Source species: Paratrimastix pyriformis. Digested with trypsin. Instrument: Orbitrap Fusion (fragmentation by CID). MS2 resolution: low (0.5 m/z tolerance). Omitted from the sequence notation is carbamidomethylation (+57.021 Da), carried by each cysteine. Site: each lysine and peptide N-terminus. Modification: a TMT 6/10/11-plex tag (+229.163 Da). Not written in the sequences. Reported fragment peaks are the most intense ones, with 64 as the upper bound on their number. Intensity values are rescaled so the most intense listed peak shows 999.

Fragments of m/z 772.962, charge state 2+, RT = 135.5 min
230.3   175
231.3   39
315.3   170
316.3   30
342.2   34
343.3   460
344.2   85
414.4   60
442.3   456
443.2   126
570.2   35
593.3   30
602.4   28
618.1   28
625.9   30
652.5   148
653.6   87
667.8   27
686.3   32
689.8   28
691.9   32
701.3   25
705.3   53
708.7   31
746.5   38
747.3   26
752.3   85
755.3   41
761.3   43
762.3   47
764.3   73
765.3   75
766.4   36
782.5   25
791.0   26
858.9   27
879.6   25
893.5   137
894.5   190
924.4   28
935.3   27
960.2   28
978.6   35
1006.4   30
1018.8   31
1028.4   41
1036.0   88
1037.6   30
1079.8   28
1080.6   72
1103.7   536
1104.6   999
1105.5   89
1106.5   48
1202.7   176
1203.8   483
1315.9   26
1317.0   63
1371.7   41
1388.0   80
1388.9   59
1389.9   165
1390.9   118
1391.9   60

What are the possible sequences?
IVPIIQWYQR (confidence 99%)

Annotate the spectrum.
a1 at 315.3 | b1 at 343.3 | a2 at 414.4 | b2 at 442.3 | b2 M+1 at 443.2 | b4 or y4 at 652.5 | y6 at 893.5 | y7 at 1006.4 | b7 at 1079.8 | y8 at 1103.7 | y9 at 1202.7

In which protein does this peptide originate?
Uncharacterized protein (PAPYR_5158, A0ABQ8UI33), residues 99 to 108.